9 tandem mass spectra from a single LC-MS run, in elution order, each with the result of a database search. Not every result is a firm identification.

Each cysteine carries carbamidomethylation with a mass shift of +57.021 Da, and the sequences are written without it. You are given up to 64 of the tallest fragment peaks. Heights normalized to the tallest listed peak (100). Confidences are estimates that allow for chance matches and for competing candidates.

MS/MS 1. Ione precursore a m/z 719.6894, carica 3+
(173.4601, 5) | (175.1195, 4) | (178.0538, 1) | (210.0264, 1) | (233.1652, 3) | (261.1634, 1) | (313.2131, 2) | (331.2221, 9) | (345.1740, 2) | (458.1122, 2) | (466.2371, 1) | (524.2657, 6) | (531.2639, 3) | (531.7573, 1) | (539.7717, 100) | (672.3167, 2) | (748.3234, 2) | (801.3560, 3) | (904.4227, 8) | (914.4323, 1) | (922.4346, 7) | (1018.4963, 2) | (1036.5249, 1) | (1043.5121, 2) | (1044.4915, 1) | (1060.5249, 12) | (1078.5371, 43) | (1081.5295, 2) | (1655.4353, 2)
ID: ASRVPSSDEEVVEEPQSRR - 35%
Peak assignments: y1 (175.1195) | y2 (331.2221) | y18++ (1043.5121)

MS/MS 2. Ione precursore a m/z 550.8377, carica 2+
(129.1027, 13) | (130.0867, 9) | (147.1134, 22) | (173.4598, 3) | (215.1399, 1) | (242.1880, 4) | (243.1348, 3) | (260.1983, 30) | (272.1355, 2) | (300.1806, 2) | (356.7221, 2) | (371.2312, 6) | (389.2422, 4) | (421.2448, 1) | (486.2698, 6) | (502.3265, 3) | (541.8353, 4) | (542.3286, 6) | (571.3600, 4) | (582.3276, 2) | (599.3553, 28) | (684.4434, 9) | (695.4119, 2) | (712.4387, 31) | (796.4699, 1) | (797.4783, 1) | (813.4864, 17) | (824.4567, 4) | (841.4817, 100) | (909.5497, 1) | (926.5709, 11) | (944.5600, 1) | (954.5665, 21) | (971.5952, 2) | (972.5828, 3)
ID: DRITIIELK - 75%
Peak assignments: y1-H2O (129.1027) | y1-NH3 (130.0867) | y1 (147.1134) | int IT (215.1399) | y2-H2O (242.1880) | int IE (243.1348) | y2 (260.1983) | b2 (272.1355) | b5++ (300.1806) | b6++ (356.7221) | y3-H2O (371.2312) | y3 (389.2422) | b7++ (421.2448) | b4 (486.2698) | y4 (502.3265) | precursor-H2O++ (541.8353) | precursor-NH3++ (542.3286) | a5 (571.3600) | b5-NH3 (582.3276) | b5 (599.3553) | a6 (684.4434) | b6-NH3 (695.4119) | b6 (712.4387) | a7 (813.4864) | b7-NH3 (824.4567) | b7 (841.4817) | a8 (926.5709) | b8 (954.5665)

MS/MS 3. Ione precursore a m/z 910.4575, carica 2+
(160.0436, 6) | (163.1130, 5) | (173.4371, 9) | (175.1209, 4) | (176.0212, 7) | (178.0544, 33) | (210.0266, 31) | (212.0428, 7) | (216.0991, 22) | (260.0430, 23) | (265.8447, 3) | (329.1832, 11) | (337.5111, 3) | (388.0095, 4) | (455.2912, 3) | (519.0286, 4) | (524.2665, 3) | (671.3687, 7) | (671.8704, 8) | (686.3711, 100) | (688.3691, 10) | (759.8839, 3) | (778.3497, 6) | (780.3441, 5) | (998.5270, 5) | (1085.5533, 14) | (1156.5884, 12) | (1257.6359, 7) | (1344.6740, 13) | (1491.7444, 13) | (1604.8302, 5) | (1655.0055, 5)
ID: SQIFSTASDN[Ammonia-loss]QPTVTIK - 25% or SQIFSTASDNQ[Ammonia-loss]PTVTIK - 10%
The fragments leave the site open.
Peak assignments (best match): b2 (216.0991) | b3 (329.1832) | y9 (998.5270) | y10 (1085.5533) | y11 (1156.5884) | y12 (1257.6359) | y13 (1344.6740) | y14 (1491.7444) | y15 (1604.8302)

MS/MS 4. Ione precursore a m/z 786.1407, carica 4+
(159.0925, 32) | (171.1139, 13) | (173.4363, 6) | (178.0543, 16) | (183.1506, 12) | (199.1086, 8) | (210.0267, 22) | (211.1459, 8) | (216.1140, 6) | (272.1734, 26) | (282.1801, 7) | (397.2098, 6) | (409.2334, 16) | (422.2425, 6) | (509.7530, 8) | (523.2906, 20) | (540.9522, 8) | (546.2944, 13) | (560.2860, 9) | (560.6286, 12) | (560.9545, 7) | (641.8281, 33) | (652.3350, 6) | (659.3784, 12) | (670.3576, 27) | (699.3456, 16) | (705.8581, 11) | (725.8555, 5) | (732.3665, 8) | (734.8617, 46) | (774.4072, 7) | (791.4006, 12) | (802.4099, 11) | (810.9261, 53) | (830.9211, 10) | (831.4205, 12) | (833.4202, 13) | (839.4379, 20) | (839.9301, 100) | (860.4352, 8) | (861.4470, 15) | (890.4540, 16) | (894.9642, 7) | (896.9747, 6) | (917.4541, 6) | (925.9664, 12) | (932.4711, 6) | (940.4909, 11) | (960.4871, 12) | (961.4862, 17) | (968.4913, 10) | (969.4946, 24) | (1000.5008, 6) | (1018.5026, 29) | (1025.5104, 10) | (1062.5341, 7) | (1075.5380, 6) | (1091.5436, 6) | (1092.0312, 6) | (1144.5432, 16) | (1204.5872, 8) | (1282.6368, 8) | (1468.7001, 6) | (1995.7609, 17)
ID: AVSRVGSHPEGGASWLSTAANFLSRSFYW at M+1 - 90%
Protein: Armadillo repeat-containing protein 1 (ARMC1, Q9NVT9); Order taken from the database: A1-V2, S3-A13, S14-S17, L23-Y28
Peak assignments: immonium W (159.0925) | b2 (171.1139) | b17+++ (560.2860) | b17-H2O++ (830.9211) | b17-NH3++ (831.4205) | b17++ (839.9301) | b18++ (890.4540) | b19-NH3++ (917.4541) | b19++ (925.9664) | y7-H2O (940.4909) | b20++ (961.4862) | y16++ (968.4913) | b21++ (1018.5026) | b22++ (1092.0312) | b28++ (1468.7001)

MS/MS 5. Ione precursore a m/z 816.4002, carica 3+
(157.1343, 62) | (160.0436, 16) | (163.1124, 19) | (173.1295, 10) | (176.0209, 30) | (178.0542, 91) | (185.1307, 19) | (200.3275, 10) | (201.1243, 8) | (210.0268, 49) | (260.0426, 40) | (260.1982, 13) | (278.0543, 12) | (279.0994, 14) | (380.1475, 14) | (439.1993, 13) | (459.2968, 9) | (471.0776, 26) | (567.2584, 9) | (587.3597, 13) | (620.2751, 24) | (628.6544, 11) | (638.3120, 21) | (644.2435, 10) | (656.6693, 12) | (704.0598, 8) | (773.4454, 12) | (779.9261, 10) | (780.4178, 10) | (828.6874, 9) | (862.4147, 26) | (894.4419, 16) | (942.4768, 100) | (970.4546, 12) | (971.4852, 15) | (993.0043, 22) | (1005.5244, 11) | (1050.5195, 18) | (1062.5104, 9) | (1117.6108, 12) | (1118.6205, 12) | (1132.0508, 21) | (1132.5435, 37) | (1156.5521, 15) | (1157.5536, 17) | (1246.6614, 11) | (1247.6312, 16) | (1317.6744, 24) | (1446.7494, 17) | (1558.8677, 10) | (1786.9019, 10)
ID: no peptide assigned

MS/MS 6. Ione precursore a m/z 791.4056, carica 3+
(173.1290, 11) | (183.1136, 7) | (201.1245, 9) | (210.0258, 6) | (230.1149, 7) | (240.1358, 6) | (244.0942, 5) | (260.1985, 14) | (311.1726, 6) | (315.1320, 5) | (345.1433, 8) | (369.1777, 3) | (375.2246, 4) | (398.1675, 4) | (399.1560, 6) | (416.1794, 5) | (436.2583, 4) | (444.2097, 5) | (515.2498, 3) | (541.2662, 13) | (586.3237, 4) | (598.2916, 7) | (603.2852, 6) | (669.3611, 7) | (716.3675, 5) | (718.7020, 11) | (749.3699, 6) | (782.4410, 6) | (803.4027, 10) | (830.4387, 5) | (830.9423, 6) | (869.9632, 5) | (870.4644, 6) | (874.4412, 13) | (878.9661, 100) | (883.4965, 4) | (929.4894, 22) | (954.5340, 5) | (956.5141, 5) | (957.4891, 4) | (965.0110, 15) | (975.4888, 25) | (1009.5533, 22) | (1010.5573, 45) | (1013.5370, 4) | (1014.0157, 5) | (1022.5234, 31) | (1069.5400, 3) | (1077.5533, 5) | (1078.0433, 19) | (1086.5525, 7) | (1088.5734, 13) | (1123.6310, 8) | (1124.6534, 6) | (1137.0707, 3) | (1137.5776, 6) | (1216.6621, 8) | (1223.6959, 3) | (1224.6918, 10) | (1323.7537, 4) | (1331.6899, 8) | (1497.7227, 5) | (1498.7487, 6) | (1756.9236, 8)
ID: not identified

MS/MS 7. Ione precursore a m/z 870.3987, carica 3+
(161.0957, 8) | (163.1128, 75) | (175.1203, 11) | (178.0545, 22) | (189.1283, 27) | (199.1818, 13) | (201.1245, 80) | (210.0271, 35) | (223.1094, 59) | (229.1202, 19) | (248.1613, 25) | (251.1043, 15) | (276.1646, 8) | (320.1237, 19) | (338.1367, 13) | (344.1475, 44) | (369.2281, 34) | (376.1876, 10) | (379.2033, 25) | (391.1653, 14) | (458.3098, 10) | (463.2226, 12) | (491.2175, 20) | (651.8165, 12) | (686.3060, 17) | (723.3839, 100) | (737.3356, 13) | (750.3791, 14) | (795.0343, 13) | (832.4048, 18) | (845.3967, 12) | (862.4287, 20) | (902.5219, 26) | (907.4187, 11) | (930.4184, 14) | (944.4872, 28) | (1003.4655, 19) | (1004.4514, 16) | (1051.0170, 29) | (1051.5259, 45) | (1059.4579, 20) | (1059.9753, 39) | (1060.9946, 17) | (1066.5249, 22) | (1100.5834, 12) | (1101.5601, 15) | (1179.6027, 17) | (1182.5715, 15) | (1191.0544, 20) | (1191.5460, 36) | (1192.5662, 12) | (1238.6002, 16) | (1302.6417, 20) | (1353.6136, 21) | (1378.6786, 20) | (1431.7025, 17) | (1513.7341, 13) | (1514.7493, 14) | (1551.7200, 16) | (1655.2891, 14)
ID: unknown

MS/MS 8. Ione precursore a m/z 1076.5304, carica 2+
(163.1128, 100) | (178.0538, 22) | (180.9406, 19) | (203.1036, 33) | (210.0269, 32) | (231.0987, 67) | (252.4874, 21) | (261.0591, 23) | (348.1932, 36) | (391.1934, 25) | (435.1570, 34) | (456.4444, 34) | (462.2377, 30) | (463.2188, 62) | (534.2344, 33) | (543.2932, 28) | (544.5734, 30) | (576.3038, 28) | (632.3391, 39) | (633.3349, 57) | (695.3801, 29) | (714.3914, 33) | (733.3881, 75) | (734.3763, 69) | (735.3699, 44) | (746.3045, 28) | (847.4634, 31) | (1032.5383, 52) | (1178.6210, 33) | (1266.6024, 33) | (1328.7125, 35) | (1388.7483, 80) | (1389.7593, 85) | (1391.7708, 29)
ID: TEVNGFDPLFNAITGLN[Deamidated]GSGK - 90%
Precursor mass error: -1.0 ppm; Protein: Structural maintenance of chromosomes protein 2 (SMC2, O95347); Order taken from the database: T1-E2, V3-D7, P8-F10, N11-A12, G18-K21
Peak assignments: a2 (203.1036) | b2 (231.0987) | y4 (348.1932) | y5 (463.2188) | y6 (576.3038) | y7 (633.3349) | y14++ (695.3801) | y8 (734.3763) | b7-NH3 (746.3045) | y9 (847.4634) | y11 (1032.5383) | y14 (1389.7593)

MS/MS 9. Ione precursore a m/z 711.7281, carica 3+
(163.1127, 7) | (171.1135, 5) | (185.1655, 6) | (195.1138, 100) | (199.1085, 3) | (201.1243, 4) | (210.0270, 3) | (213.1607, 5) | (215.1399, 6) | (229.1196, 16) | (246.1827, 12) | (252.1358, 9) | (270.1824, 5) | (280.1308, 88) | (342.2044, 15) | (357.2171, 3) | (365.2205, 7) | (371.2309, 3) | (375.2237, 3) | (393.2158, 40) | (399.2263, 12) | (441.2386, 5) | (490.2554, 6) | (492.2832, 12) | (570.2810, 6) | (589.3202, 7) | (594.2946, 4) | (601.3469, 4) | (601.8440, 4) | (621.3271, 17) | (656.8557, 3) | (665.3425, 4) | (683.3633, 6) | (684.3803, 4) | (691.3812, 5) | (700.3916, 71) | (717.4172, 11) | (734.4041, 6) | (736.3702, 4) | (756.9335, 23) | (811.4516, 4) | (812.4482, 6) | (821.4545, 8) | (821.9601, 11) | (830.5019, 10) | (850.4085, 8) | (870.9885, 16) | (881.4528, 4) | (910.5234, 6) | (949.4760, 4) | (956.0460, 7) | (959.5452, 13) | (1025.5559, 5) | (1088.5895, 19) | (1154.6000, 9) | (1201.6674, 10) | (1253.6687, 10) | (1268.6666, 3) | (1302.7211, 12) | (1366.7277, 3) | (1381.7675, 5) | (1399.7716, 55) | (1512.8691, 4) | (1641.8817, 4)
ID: unidentified

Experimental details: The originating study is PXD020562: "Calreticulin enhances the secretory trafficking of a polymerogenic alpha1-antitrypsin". The sample analysed here came from Homo sapiens. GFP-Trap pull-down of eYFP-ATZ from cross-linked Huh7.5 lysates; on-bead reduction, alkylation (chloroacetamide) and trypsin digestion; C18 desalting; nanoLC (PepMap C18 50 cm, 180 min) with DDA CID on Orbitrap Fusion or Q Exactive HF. Recorded for this sample: strain: Huh7.5; material: hepatoma cells; treatment: transfected with eYFP-ATZ; extract: GFP-Trap pull-down of eYFP-ATZ. The digestion used trypsin. These are HCD spectra.